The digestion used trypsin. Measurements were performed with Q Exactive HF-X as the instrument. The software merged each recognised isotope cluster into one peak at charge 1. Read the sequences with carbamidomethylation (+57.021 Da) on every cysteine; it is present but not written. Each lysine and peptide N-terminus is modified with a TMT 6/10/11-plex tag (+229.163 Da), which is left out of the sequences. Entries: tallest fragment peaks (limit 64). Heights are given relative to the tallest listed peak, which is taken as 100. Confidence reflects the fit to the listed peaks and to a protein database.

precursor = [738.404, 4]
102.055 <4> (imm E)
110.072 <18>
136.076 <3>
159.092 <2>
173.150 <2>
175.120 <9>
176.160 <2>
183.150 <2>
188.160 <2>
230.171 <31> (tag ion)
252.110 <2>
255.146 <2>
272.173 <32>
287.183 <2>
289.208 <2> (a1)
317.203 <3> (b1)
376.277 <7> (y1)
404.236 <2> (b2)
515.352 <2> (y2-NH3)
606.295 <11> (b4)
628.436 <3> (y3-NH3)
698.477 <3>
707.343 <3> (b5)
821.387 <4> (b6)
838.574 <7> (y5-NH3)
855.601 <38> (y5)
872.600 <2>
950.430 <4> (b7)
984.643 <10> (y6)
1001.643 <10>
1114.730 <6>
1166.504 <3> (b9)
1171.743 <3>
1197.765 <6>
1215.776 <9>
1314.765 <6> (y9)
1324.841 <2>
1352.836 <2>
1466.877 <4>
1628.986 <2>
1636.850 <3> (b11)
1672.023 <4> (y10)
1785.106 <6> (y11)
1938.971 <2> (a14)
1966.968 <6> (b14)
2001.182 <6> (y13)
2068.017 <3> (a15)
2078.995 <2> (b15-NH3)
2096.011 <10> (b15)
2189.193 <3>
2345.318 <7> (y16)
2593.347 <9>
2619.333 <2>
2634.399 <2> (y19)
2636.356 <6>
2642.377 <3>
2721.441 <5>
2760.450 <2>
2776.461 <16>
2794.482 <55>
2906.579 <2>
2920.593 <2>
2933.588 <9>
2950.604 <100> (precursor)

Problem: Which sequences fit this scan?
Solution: SSSDTNESEIKSNEEPLLRK
Probability: 99%